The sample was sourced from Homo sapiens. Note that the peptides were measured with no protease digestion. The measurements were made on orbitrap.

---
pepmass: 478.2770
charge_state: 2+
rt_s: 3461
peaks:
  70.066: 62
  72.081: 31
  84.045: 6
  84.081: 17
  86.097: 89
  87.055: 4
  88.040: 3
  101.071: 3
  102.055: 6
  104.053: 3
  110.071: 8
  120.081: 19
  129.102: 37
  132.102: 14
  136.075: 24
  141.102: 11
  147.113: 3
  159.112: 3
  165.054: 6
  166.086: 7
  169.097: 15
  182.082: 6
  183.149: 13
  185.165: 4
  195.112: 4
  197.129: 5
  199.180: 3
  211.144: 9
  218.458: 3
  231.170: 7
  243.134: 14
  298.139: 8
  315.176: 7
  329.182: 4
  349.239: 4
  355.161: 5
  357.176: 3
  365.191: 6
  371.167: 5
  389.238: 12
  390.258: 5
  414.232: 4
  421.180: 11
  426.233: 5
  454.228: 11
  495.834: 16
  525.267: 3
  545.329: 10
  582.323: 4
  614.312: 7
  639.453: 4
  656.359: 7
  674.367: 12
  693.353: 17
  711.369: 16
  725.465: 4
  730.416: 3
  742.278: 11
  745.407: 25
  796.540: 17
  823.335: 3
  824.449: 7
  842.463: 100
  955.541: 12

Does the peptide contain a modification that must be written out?
No, nothing to report.

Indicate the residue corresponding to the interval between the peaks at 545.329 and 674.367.
The observed gap, 129.038, agrees with the residue mass of glutamate (E), 129.043.

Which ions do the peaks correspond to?
- 132.102: y1 +L
- 389.238: y3 +KE
- 545.329: y5 +GV
- 674.367: y6 +E
- 745.407: y7 +A
- 842.463: y8 +P
- 211.144: b2 +LP
- 824.449: b8
- 243.134: y2-H2O
- 656.359: y6-H2O
- 183.149: a2
- 955.541: precursor
- 141.102: PA-CO internal
- 169.097: PA internal
- 298.139: PAE internal
- 355.161: PAEG internal
- 357.176: AEGV internal
- 414.232: EGVK internal
- 454.228: PAEGV internal
- 582.323: PAEGVK internal
- 70.066: immonium P
- 72.081: immonium V
- 84.045: immonium E-H2O
- 84.081: immonium K-NH3
- 86.097: immonium L/I
- 102.055: immonium E

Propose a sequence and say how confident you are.
LPAEGVKEL
Reliability: 99%

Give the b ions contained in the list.
b2 and b8.